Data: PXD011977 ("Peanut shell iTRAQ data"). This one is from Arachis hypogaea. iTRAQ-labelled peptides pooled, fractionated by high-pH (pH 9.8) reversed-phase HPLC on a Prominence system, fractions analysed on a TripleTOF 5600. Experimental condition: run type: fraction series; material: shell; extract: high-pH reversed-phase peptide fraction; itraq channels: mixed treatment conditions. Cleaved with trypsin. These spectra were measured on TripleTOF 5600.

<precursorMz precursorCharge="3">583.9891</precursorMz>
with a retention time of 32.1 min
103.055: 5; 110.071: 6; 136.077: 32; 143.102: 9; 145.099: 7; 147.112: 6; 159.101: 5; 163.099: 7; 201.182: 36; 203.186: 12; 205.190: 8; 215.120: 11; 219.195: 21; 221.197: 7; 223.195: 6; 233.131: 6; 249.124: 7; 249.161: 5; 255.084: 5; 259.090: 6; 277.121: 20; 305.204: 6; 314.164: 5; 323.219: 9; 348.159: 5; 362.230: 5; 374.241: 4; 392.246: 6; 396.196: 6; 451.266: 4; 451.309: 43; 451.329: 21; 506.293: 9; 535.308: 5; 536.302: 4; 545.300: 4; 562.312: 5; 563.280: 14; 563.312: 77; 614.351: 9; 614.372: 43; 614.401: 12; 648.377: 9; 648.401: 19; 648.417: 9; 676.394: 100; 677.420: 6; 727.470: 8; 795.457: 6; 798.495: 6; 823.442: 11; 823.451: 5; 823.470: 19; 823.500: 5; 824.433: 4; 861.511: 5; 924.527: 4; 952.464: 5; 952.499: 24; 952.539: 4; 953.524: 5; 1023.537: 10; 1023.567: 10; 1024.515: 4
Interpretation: [iTRAQ8plex]-SGGGIFEALYK[iTRAQ8plex]
Estimated confidence: near certain
Formula: C67[13C]14H128N18[15N]2O22
Theoretical neutral mass: 1748.9922 Da
Precursor error: -26.7 ppm
Explained intensity: 55%
Backbone bonds with an ion: 9 of 10
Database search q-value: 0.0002
Observed mass: 1748.945 Da
Assignments: 136.08 Y immonium, 249.12 int(FE-CO), 277.12 int(FE), 348.16 int(FEA), 392.25 b1, 451.31 y1, 506.29 b3, 545.30 b4-H2O, 563.31 b4, 614.35 y8-NH3++, 614.37 y2, 648.40 a5, 676.39 b5, 727.47 y3, 798.50 y4, 823.47 b6, 952.50 b7, 1023.54 b8